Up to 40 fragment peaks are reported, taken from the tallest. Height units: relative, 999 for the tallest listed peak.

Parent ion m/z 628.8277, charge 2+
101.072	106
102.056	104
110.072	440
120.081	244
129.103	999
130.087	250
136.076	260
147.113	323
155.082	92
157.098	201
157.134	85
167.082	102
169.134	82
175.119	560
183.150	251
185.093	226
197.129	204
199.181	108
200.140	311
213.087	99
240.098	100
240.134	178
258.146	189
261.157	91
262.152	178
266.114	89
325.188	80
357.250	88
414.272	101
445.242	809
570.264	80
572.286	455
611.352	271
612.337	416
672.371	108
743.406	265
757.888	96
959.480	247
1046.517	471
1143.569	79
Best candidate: IPSTDANLPSGGK
Certainty: confident
Next best: none
Elemental formula: C53H89N15O20; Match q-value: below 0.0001; Taxon: Homo sapiens; Measured neutral mass: 1255.641 Da; Residues whose order the peaks leave open: T4-D5, N7-L8, P9-S10
Annotation: 147.113 (y1), 261.157 (y3), 445.242 (y5), 672.371 (y7), 743.406 (y8), 959.480 (y10), 1046.517 (y11), 1143.569 (y12), 572.286 (y12(2+)), 129.103 (y1-H2O), 130.087 (y1-NH3), 183.150 (a2), 325.188 (internal-NLP)

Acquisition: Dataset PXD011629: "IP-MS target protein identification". Digestion enzyme: trypsin. Ions fragmented via HCD.